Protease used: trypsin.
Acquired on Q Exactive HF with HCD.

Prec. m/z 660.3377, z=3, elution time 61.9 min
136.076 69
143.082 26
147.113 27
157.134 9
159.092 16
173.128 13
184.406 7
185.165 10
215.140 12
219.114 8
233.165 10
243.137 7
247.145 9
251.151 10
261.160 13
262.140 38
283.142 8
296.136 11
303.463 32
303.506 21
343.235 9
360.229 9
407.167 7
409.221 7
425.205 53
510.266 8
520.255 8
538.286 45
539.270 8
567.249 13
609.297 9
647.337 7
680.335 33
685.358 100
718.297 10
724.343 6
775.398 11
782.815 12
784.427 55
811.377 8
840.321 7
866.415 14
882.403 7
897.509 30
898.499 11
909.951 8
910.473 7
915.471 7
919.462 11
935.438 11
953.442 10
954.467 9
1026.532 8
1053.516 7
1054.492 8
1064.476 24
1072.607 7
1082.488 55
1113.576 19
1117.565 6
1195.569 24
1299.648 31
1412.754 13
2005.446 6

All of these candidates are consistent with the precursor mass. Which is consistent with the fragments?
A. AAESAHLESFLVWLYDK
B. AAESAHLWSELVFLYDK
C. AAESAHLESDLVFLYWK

Option: B; peptide: AAESAHLWSELVFLYDK. b and y ions with a match: 11 for A, 20 for B and 8 for C.

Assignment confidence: 99%
Annotation: 136.08 = imm. Y; 143.08 = b2; 147.11 = y1; 159.09 = imm. W; 233.17 = int(FL-CO); 247.15 = int(VF); 251.15 = int(HL); 261.16 = int(FL); 262.14 = y2; 296.14 = int(SAH); 360.23 = int(LVF); 409.22 = int(SAHL); 425.21 = y3; 538.29 = y4; 567.25 = b6; 680.34 = b7; 685.36 = y5; 775.40 = y12^2+; 784.43 = y6; 866.42 = b8; 897.51 = y7; 909.95 = y15-H2O^2+; 935.44 = b9-H2O; 953.44 = b9; 954.47 = y16^2+; 1026.53 = y8; 1054.49 = a10; 1064.48 = b10-H2O; 1082.49 = b10; 1113.58 = y9; 1195.57 = b11; 1299.65 = y10; 1412.75 = y11